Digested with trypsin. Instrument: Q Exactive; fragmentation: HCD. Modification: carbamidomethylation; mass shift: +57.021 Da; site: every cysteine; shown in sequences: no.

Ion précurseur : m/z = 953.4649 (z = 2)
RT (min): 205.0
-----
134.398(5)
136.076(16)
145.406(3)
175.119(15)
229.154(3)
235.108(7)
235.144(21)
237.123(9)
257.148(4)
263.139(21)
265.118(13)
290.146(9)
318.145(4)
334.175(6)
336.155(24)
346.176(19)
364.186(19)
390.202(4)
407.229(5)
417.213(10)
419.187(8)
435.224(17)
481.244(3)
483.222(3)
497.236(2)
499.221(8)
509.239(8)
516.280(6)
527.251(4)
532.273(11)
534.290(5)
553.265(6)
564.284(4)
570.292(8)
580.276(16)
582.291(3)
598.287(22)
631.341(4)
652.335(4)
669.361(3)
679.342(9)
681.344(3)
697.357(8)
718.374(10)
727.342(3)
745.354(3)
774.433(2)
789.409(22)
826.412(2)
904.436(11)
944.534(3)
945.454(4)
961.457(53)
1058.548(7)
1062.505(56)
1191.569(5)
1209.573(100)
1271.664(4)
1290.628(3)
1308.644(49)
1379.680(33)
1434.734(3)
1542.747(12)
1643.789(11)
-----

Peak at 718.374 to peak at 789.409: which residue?
The two peaks differ by 71.035; this matches alanine (A), residue mass 71.037.

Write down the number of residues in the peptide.
17 residues in total.

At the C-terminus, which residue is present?
R, that is, arginine.

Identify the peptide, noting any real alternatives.
YVTYAVFTGDASVLEDR
ID confidence: high, 99%

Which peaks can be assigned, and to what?
136.08 Imm-Y, 175.12 y1, 235.11 YA internal, 235.14 a2, 237.12 TY-CO internal, 263.14 b2, 265.12 TY internal, 290.15 y2, 318.15 TYA-H2O internal, 334.18 YAV internal, 336.16 TYA internal, 346.18 b3-H2O, 364.19 b3, 419.19 y3, 435.22 VTYA internal, 481.24 YAVF internal, 509.24 b4-H2O, 527.25 b4, 532.27 y4, 570.29 a5, 580.28 b5-H2O, 598.29 b5, 631.34 y5, 669.36 a6, 679.34 b6-H2O, 681.34 y13-H2O^2+, 697.36 b6, 718.37 y6, 789.41 y7, 826.41 b7-H2O, 904.44 y8, 961.46 y9, 1062.51 y10, 1191.57 y11-H2O, 1209.57 y11, 1290.63 y12-H2O, 1308.64 y12, 1379.68 y13, 1542.75 y14, 1643.79 y15

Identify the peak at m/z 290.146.
The ion at m/z 290.146 is y2, corresponding to the last 2 residues (DR), charge 1+.

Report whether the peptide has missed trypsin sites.
None.

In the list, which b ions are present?
b2, b3, b4, b5 and b6.